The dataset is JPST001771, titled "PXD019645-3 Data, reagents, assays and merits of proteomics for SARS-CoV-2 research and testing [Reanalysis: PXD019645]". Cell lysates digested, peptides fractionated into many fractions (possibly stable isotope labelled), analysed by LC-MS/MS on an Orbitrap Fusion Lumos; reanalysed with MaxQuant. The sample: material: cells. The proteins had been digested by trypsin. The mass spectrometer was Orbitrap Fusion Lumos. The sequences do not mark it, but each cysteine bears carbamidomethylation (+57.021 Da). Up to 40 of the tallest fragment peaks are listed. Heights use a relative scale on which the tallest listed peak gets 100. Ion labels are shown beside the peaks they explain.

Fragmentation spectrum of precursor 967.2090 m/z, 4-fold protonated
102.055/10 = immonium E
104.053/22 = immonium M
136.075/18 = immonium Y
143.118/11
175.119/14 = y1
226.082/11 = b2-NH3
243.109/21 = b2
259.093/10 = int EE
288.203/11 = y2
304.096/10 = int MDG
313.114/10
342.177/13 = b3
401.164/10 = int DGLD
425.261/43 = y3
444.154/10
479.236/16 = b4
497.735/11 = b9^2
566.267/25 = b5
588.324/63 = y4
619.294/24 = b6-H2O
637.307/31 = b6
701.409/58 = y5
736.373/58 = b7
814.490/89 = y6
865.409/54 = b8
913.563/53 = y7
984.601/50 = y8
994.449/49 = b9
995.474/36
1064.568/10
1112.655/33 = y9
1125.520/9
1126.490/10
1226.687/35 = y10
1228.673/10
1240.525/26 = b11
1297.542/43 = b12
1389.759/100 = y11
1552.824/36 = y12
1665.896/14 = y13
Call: NQVHSAVEEMDGLDDVENSMLYYNQAVILYHLR
ID confidence: high
Modifications: none | Theoretical neutral mass: 3864.8087 Da | Precursor error: -0.5 ppm | Matched intensity: 91% | Bond coverage: 23 of 32 | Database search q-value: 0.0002 | Measured neutral mass: 3864.807 Da | Order taken from the database: N1-Q2, M10-D11, L13-M20